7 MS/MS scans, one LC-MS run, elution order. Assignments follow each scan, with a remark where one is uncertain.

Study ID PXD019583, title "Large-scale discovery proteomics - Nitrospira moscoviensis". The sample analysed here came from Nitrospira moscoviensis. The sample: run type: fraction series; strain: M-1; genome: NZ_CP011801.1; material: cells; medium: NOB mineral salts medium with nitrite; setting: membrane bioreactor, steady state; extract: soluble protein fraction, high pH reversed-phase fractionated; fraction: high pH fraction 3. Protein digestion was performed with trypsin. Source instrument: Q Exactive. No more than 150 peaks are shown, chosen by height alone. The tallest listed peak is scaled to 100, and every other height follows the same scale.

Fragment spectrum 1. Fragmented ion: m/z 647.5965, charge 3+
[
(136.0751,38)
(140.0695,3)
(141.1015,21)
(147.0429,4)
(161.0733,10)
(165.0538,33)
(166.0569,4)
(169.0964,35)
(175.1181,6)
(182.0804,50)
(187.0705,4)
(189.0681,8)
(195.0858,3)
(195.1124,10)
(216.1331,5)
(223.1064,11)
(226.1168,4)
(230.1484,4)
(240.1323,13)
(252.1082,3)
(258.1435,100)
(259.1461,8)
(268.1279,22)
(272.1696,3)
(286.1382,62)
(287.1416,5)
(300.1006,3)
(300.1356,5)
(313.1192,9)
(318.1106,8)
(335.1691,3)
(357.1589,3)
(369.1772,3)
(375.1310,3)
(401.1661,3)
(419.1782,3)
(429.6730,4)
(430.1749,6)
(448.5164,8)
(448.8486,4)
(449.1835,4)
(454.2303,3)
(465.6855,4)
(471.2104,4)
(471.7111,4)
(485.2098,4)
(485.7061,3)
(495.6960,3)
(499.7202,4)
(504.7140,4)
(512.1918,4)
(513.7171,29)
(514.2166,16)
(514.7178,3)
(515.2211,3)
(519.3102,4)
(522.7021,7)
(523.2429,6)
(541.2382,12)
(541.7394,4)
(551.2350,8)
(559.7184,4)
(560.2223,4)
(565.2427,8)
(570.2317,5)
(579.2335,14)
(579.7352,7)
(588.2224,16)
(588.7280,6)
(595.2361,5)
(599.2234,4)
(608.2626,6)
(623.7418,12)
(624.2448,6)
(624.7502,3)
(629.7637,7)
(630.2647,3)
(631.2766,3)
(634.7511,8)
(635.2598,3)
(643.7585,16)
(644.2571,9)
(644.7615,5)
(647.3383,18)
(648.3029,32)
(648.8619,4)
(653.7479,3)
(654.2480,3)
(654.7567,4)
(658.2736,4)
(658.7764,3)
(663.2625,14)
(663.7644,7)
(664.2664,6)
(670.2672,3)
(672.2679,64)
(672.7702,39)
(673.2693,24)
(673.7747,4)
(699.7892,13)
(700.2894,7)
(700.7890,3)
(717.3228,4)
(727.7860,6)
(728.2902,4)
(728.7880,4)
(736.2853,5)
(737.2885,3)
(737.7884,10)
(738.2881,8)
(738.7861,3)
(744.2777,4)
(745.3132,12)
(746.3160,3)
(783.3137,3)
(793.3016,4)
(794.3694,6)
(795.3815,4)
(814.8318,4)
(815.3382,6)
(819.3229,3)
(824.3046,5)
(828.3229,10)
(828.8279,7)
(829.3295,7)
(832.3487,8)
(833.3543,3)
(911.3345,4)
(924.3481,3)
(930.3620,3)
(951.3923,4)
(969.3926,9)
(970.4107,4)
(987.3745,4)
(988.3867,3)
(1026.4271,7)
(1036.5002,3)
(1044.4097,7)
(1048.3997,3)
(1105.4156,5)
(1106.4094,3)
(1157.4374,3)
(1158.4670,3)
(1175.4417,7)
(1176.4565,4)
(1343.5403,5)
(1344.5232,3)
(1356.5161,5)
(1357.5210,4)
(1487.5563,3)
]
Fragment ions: a2 (258.14), b2 (286.14), y1 (182.08), immonium Y (136.08), b2-H2O (268.13), y16++ (828.32), y2 (313.12), int GME (318.11), int PAMGGH (551.24), a2 M+1 (259.15), y16++ M+2 (829.33), y16++ M+1 (828.83), b16++ M+1 (815.34), y7 (824.30), int PAM (300.14), y10 (1105.42), y13 (1356.52), b2 M+1 (287.14), y8 (911.33), b16++ (814.83), y13 M+1 (1357.52), y14++ (744.28), y16-H2O++ (819.32), b4 (454.23), int GME-H2O (300.10), int GGH (252.11), int GMEG (375.13), y9 (1048.40), int HGHS (419.18), int PAMG (357.16), y10 M+1 (1106.41), y14 (1487.56)
Proposed peptide: K[Formyl]EPAMGGHGHSHGMEGMY (low, 50%); or [Formyl]-KEPAMGGHGHSHGMEGMY (low, 40%)
The fragments leave the site open.

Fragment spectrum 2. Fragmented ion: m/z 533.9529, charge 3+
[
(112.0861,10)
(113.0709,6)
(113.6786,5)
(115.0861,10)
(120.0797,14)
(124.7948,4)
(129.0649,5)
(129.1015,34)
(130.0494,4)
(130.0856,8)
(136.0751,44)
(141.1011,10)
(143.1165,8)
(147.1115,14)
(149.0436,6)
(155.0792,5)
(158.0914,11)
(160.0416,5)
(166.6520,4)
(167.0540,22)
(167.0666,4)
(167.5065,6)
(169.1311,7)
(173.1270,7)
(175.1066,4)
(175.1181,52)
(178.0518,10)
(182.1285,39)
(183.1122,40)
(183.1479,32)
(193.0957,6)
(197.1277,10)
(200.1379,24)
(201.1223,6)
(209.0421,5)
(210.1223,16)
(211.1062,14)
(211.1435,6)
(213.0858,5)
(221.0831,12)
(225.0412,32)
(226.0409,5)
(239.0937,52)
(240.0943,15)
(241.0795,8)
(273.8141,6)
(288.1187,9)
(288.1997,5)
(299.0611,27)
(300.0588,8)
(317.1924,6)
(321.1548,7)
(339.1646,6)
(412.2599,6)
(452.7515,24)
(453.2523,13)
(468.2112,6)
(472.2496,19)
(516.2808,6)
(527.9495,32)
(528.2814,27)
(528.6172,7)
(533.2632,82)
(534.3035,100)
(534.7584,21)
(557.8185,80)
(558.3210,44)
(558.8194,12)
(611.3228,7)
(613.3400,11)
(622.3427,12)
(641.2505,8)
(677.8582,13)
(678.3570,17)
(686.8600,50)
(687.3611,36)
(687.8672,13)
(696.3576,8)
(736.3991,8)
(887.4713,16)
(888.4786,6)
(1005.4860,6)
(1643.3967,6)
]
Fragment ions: y9++ (557.82), y1 (175.12), y11++ (686.86), immonium Y (136.08), y9++ M+1 (558.32), y11++ M+1 (687.36), int PI-CO (183.15), precursor-H2O+++ (527.95), precursor-H2O+++ M+1 (528.28), y7++ (452.75), a2 (200.14), y4 (472.25), y11-NH3++ (678.36), y7-NH3 (887.47), b2-H2O (210.12), b2-NH3 (211.11), y11++ M+2 (687.87), y7++ M+1 (453.25), y11-H2O++ (677.86), y9++ M+2 (558.82), y10++ (622.34), y1-NH3 (158.09), b10++ (613.34), immonium R-NH3 (112.09), b6 (696.36), y12++ (736.40), precursor-H2O+++ M+2 (528.62), y5-NH3 (611.32), y7-NH3 M+1 (888.48), int PI (211.14), b3-H2O (339.16), b4-H2O (468.21)
Proposed peptide: QVEEPIYIRPAER (very high, 99%)
Monoisotopic mass: 1598.8417 Da; Explained intensity: 48%; Order taken from the database: P5-I6, Y7-R9, A11-E12

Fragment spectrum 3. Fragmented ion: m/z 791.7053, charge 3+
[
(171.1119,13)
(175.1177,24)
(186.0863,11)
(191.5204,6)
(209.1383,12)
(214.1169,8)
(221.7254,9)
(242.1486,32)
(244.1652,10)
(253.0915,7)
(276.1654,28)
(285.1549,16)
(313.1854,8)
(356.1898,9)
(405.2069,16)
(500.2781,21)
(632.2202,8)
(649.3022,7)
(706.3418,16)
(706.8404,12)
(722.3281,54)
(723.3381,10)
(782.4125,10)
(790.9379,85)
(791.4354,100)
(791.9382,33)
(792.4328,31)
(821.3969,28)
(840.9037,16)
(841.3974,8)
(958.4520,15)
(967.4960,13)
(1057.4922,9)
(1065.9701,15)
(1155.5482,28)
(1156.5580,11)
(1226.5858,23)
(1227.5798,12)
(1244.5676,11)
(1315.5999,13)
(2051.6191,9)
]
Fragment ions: y6 (722.33), b3 (242.15), y2 (276.17), y7 (821.40), y1 (175.12), y3 (405.21), y13-NH3++ (706.34), y15++ (840.90), y19++ (1065.97), y8 (958.45), int GI (171.11), y13-NH3++ M+1 (706.84), y11 (1244.57), y6 M+1 (723.34), b10 (1057.49), b4 (313.19), y12-H2O++ (649.30), int HD (253.09)
Proposed peptide: AGIASEYHDIAGTQHVTTDETR at M+1 (very high, 99%)
Monoisotopic mass: 2371.1040 Da; Explained intensity: 40%; Order taken from the database: A1-I3, S5-Y7, H8-I10, G12-Q14, T17-D19

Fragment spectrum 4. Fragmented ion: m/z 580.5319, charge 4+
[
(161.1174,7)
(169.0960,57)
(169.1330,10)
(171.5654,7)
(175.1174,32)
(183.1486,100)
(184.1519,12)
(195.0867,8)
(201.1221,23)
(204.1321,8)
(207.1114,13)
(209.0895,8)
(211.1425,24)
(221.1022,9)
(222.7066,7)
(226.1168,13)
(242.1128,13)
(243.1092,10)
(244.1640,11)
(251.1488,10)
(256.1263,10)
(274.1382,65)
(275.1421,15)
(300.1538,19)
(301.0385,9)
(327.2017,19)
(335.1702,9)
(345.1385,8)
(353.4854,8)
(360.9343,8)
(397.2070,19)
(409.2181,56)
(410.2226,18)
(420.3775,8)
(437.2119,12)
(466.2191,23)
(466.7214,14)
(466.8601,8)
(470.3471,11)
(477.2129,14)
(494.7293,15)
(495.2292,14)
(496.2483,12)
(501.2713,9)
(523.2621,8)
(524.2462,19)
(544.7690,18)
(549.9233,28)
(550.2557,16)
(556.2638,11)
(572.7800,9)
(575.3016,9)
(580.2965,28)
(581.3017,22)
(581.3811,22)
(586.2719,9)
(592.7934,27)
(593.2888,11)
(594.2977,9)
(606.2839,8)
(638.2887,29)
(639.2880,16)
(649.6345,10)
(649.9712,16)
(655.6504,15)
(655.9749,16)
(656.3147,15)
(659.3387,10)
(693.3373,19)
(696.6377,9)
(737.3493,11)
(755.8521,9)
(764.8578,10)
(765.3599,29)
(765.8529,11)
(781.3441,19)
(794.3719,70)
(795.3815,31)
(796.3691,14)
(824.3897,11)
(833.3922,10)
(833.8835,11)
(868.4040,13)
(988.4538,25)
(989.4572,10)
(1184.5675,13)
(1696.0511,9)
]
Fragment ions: y7 (794.37), y3 (409.22), y1 (175.12), y7 M+1 (795.38), y5 (638.29), y11++ (592.79), y9 (988.45), y8++ (466.22), y19+++ (693.34), int PIAD (397.21), y4 (524.25), int IAD (300.15), y3 M+1 (410.22), y5 M+1 (639.29), y9++ (494.73), y18+++ (655.65), y9++ M+1 (495.23), y8++ M+1 (466.72), y11 (1184.57), b3 (242.11), int ADIH (437.21), y6 (737.35), y15-H2O++ (824.39), y9 M+1 (989.46), y15++ (833.39), y14++ (764.86), y14-H2O++ (755.85), int TNE (345.14)
Proposed peptide: SGPIADIHTNEPVGHGVNN[Deamidated]SFR (high, 85%); or SGPIADIHTNEPVGHGVN[Deamidated]NSFR (very low, 10%)
The fragments leave the site open.
Monoisotopic mass: 2318.1040 Da; Explained intensity: 38%; Order taken from the database: S1-P3, A5-I7, T9-E11, P12-V13, S20-F21

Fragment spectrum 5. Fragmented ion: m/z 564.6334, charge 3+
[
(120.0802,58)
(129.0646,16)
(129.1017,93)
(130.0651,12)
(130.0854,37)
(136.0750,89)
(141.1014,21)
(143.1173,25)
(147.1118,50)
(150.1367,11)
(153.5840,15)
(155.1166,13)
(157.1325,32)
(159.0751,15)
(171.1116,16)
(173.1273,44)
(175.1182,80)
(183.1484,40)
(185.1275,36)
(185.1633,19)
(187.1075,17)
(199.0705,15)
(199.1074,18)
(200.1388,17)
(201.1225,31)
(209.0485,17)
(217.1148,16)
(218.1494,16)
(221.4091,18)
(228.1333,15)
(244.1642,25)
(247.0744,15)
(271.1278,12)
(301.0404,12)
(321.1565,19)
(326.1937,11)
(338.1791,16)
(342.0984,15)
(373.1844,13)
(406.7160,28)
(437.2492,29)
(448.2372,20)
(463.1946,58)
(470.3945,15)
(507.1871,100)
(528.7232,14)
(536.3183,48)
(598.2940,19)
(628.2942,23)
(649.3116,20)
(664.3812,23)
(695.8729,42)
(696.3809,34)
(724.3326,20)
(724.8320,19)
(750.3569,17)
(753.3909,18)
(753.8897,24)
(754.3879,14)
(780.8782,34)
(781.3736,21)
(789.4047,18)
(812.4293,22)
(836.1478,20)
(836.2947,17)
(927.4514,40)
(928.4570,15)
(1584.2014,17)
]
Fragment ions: immonium Y (136.08), y1 (175.12), y4 (536.32), y11++ (695.87), b8 (927.45), b2 (185.13), y11++ M+1 (696.38), a2 (157.13), y3 (437.25), b7++ (406.72), y12++ M+1 (753.89), y5 (664.38), b7 (812.43), y2-NH3 (321.16), y12++ (753.39), y2 (338.18), b8 M+1 (928.46), y12++ M+2 (754.39)
Proposed peptide: LADNRLEDVQVVYR at M+2 (very high, 99%)
Monoisotopic mass: 1688.8846 Da; Explained intensity: 33%; Order taken from the database: L1-A2, N4-E7

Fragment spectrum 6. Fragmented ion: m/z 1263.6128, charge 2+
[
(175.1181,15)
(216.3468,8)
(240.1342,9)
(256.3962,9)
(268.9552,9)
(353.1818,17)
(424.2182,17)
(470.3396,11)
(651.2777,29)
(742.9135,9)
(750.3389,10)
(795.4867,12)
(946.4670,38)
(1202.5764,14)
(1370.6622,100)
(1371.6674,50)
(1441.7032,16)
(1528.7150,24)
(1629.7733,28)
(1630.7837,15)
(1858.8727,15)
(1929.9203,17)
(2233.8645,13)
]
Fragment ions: y13 (1370.66), y13 M+1 (1371.67), y8 (946.47), y5 (651.28), y16 (1629.77), y15 (1528.72), int PSPAA (424.22), int APSP (353.18), y19 (1929.92), y14 (1441.70), y1 (175.12), y18 (1858.87), y16 M+1 (1630.78), y11 (1202.58), y6 (750.34), int AAP (240.13)
Proposed peptide: TAAPSPAATQTSAPAGAQPVVSMEER at M+1 (high, 90%)
Monoisotopic mass: 2524.2228 Da; Explained intensity: 86%; Order taken from the database: T1-A7, T9-Q10, P14-A15, G16-Q18, P19-V20, S22-E25

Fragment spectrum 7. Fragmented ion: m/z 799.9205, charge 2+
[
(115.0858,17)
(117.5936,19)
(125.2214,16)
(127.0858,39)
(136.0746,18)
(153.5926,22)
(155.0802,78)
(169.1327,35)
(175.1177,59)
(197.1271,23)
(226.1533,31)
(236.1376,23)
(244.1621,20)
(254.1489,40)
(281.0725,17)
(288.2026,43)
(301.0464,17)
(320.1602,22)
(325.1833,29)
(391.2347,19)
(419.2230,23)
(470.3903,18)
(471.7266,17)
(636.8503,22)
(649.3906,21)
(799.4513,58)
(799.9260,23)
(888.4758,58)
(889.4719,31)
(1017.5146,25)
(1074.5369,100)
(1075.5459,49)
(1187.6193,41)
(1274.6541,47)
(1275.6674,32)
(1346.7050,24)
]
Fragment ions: y10 (1074.54), b2 (155.08), y1 (175.12), y8 (888.48), y10 M+1 (1075.55), y12 (1274.65), y2 (288.20), y11 (1187.62), b3 (254.15), a2 (127.09), int PV-CO (169.13), y12 M+1 (1275.67), y8 M+1 (889.47), a3 (226.15), b4 (325.18), y9 (1017.51), int PV (197.13), b3-H2O (236.14)
Proposed peptide: GPVASIGESGEVVELR (very high, 99%)
Monoisotopic mass: 1597.8312 Da; Explained intensity: 67%; Order taken from the database: G1-P2, S9-E14